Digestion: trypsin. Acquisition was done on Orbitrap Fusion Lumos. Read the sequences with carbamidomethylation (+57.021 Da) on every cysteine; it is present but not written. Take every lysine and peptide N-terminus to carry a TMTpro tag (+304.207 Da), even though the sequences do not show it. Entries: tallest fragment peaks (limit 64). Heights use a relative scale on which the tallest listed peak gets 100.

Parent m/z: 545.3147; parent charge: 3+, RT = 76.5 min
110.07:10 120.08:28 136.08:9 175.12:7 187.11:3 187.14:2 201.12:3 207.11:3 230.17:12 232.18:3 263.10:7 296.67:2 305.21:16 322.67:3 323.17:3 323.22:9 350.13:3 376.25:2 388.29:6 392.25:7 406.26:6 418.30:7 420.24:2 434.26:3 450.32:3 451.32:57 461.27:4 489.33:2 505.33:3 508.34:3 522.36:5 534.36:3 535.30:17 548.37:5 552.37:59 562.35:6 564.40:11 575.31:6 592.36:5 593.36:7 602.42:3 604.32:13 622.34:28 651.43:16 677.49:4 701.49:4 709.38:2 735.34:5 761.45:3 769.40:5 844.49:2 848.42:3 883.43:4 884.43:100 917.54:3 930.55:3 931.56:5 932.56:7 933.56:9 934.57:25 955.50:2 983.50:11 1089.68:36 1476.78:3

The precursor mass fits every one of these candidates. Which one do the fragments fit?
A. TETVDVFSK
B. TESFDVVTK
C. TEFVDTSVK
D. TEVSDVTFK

Result: B, TESFDVVTK.

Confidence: firm
Fragment matches:
| m/z | ion |
|---|---|
| 120.08 | F immonium |
| 201.12 | int. VT |
| 263.10 | int. FD |
| 305.21 | cleaved tag |
| 350.13 | int. SFD |
| 406.26 | b1 |
| 451.32 | y1 |
| 534.36 | y2-H2O |
| 535.30 | b2 |
| 552.37 | y2 |
| 604.32 | b3-H2O |
| 622.34 | b3 |
| 651.43 | y3 |
| 769.40 | b4 |
| 884.43 | b5 |
| 955.50 | a6 |
| 983.50 | b6 |